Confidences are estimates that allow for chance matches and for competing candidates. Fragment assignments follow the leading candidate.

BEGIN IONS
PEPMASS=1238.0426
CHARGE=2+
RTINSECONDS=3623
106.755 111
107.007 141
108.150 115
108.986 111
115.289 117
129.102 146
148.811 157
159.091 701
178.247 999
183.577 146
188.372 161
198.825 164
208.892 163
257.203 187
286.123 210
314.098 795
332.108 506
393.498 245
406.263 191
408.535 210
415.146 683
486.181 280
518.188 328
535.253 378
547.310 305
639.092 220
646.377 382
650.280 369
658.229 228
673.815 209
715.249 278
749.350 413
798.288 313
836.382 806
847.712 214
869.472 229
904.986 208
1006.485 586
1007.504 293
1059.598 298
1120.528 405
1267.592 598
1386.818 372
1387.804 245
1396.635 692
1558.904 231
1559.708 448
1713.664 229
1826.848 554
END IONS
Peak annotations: 535.25 y4 | 650.28 y5 | 749.35 y6 | 836.38 y7 | 1006.49 y9 | 1120.53 y10 | 1267.59 y11 | 1396.64 y12 | 1559.71 y13 | 1826.85 y16 | 332.11 b3 | 518.19 b4 | 129.10 y1-H2O | 314.10 b3-H2O | 286.12 MGP internal | 159.09 Imm-W
Call: DSEWMGPLYEFNGLSVDC(cam)IDK - 99%
Mods: carbamidomethylation on C18
Theoretical neutral mass: 2474.0770 Da
Matched intensity: 48%
Bonds covered: 12 of 20
Protein: Protein translocase subunit SecA (secA, A0A0T7APW0)
Taxon: Prevotella intermedia
Precursor neutral mass: 2474.071 Da
Residues the ladder does not order: D1-E3, G6-L8, G13-L14, C18-K21

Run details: The sample was obtained from Prevotella intermedia ATCC 25611 = DSM 20706. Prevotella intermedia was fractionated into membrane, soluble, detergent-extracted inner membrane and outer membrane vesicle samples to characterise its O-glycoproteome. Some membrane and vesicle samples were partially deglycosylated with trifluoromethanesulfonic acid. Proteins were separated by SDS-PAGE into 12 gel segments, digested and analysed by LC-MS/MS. Recorded for this sample: strain: ATCC 25611. The peptides come from proteins digested with trypsin. The measurements were made on Orbitrap Fusion Lumos.